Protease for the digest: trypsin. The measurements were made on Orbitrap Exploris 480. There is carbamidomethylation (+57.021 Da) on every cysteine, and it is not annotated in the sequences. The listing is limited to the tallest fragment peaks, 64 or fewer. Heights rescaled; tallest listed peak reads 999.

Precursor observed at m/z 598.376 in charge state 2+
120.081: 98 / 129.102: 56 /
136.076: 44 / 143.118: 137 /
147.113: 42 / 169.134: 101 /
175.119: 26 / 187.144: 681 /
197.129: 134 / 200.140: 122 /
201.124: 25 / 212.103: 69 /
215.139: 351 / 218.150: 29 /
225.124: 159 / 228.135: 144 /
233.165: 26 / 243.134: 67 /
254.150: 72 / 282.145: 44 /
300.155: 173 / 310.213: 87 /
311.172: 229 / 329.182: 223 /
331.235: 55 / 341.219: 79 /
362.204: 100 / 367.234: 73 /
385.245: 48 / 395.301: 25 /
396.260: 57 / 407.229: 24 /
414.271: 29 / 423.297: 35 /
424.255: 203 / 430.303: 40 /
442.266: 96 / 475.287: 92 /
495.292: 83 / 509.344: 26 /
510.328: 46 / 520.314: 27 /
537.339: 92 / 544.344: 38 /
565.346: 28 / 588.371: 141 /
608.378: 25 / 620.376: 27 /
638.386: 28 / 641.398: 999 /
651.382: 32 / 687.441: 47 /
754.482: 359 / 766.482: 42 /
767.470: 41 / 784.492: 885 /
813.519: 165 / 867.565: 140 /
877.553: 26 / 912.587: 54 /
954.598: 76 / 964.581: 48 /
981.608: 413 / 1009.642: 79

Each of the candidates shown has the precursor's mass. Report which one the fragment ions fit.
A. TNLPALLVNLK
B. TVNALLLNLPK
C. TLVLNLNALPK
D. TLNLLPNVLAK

D

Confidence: 99%
Annotated peaks: y1-H2O 129.10, y1 147.11, a2 187.14, b2-H2O 197.13, y2-H2O 200.14, y2-NH3 201.12, PN internal 212.10, b2 215.14, y2 218.15, LN internal 228.14, b3-H2O 311.17, b3 329.18, y3 331.24, LNL internal 341.22, a4 414.27, b4-H2O 424.26, y4 430.30, b4 442.27, PNVLA internal 495.29, b5-H2O 537.34, y5 544.34, y6 641.40, y7 754.48, y8 867.57, y9-NH3 964.58, y9 981.61